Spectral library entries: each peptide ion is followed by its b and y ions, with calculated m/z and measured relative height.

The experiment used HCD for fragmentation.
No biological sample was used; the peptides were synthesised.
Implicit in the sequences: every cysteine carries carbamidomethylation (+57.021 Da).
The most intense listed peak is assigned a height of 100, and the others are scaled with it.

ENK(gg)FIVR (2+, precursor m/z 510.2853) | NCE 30
175.1190  53 <y1>; 244.0928  3 <b2>; 274.1874  61 <y2>; 387.2714  60 <y3>; 388.7425  16 <y5^2+>; 445.7640  6 <y6^2+>; 486.2307  7 <b3>; 534.3398  100 <y4>
776.4777  28 <y5>; 890.5207  4 <y6>

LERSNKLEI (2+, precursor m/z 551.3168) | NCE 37
132.1019  9 <y1>; 243.1339  70 <b2>; 261.1445  6 <y2>; 364.7061  10 <b6^2+>; 399.2350  8 <b3>; 421.2481  41 <b7^2+>; 485.7694  28 <b8^2+>; 486.2671  22 <b4>
494.7747  10 <y8^2+>; 600.3100  35 <b5>; 728.4050  100 <b6>; 841.4890  16 <b7>; 970.5316  6 <b8>; 988.5422  6 <y8>

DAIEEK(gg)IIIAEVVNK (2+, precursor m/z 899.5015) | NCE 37
147.1128  21 <y1>; 187.0713  45 <b2>; 261.1557  100 <y2>; 300.1554  84 <b3>; 360.2242  54 <y3>; 429.1980  26 <b4>; 459.2926  42 <y4>; 558.2406  16 <b5>
570.3190  5 <b9^2+>; 588.3351  32 <y5>; 659.3723  59 <y6>; 772.4564  54 <y7>; 800.3785  14 <b6>; 885.5404  61 <y8>; 913.4625  11 <b7>; 998.6245  40 <y9>
1026.5466  16 <b8>; 1139.6306  5 <b9>; 1240.7623  11 <y10>; 1369.8049  7 <y11>; 1498.8475  6 <y12>

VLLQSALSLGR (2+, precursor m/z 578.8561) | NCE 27
175.1190  2 <y1>; 213.1598  100 <b2>; 232.1404  9 <y2>; 326.2438  20 <b3>; 345.2245  7 <y3>; 416.2378  10 <y8^2+>; 432.2565  26 <y4>; 454.3024  7 <b4>
472.7798  29 <y9^2+>; 529.3218  5 <y10^2+>; 541.3344  2 <b5>; 545.3406  23 <y5>; 612.3715  3 <b6>; 616.3777  22 <y6>; 703.4097  73 <y7>; 831.4683  46 <y8>
944.5524  41 <y9>; 1057.6365  3 <y10>

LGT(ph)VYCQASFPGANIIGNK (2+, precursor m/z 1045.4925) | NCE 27
318.1772  25 <y3>; 352.1268  6 <b3>; 431.2613  13 <y4>; 544.3453  5 <y5>; 614.2585  4 <b5>; 658.3882  7 <y6>; 786.4468  4 <y8>; 820.3985  4 <y15^2+>
883.4996  100 <y9>; 1030.5680  23 <y10>; 1117.6000  37 <y11>; 1188.6372  24 <y12>; 1316.6957  14 <y13>; 1476.7263  18 <y14>; 1639.7897  14 <y15>

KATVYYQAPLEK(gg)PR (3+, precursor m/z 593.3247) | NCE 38
175.1190  5 <y1>; 200.1394  3 <b2>; 272.1717  17 <y2>; 301.1870  3 <b3>; 400.2554  8 <b4>; 427.2481  14 <y6^2+>; 514.3096  22 <y3>; 563.3188  34 <b5>
643.3522  44 <y4>; 726.3821  17 <b6>; 756.4363  38 <y5>; 853.4890  100 <y6>; 924.5261  19 <y7>; 1052.5847  3 <y8>

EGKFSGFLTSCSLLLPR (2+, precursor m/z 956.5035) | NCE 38
175.1190  32 <y1>; 272.1717  100 <y2>; 315.1663  16 <b3>; 385.2558  39 <y3>; 462.2347  57 <b4>; 498.3398  22 <y4>; 549.2667  14 <b5>; 606.2882  10 <b6>
611.4239  10 <y5>; 698.4559  17 <y6>; 753.3566  7 <b7>; 858.4866  22 <y7>; 866.4407  6 <b8>; 945.5186  47 <y8>; 1046.5663  88 <y9>; 1159.6504  68 <y10>
1306.7188  25 <y11>; 1363.7402  55 <y12>; 1450.7722  70 <y13>; 1597.8407  26 <y14>

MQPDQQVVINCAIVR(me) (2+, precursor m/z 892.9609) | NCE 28
189.1346  6 <y1>; 260.1064  20 <b2>; 288.2030  4 <y2>; 401.2871  3 <y3>; 472.3242  3 <y4>; 600.2446  2 <b5>; 632.3549  7 <y5>; 657.3715  3 <y11^2+>
728.3032  4 <b6>; 746.3978  33 <y6>; 763.4114  100 <y13^2+>; 827.3716  6 <b7>; 859.4818  47 <y7>; 926.4400  2 <b8>; 958.5502  74 <y8>; 1057.6187  39 <y9>
1185.6772  24 <y10>; 1313.7358  8 <y11>; 1428.7628  4 <y12>; 1525.8156  42 <y13>

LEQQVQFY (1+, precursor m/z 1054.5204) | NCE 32
182.0812  27 <y1>; 243.1339  56 <b2>; 329.1496  19 <y2>; 371.1925  100 <b3>; 457.2082  3 <y3>; 499.2511  93 <b4>; 598.3195  44 <b5>; 726.3781  5 <b6>
873.4465  5 <b7>

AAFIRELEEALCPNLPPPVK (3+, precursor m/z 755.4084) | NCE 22
147.1128  6 <y1>; 343.2340  4 <y3>; 431.2633  42 <y8^2+>; 440.2867  6 <y4>; 465.7558  1 <b8^2+>; 511.2786  35 <y9^2+>; 530.2771  26 <b9^2+>; 537.3395  39 <y5>
559.3351  1 <b5>; 565.7957  52 <b10^2+>; 567.8206  5 <y10^2+>; 603.3392  1 <y11^2+>; 622.3377  27 <b11^2+>; 650.4236  4 <y6>; 702.3530  22 <b12^2+>; 732.3818  1 <y13^2+>
764.4665  3 <y7>; 801.4617  5 <b7>; 807.9009  5 <b14^2+>; 861.5193  100 <y8>; 864.4429  24 <b15^2+>; 912.9693  1 <b16^2+>; 930.5043  6 <b8>; 931.4957  3 <y16^2+>
961.4957  1 <b17^2+>; 1021.5499  34 <y9>; 1059.5470  9 <b9>; 1061.5719  2 <y18^2+>; 1130.5841  27 <b10>; 1134.6340  6 <y10>; 1243.6681  30 <b11>; 1403.6987  18 <b12>
1727.8785  2 <b15>

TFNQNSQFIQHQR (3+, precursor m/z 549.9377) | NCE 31
175.1190  18 <y1>; 220.6219  3 <y3^2+>; 249.1234  30 <b2>; 303.1775  22 <y2>; 341.1932  7 <y5^2+>; 363.1663  7 <b3>; 414.7274  9 <y6^2+>; 440.2365  44 <y3>
478.7567  3 <y7^2+>; 522.2727  24 <y8^2+>; 568.2950  66 <y4>; 579.2941  31 <y9^2+>; 643.3234  25 <y10^2+>; 681.3791  35 <y5>; 700.3449  100 <y11^2+>; 773.8791  7 <y12^2+>
828.4475  40 <y6>; 956.5061  14 <y7>; 967.4268  2 <b8>; 1043.5381  23 <y8>; 1157.5811  15 <y9>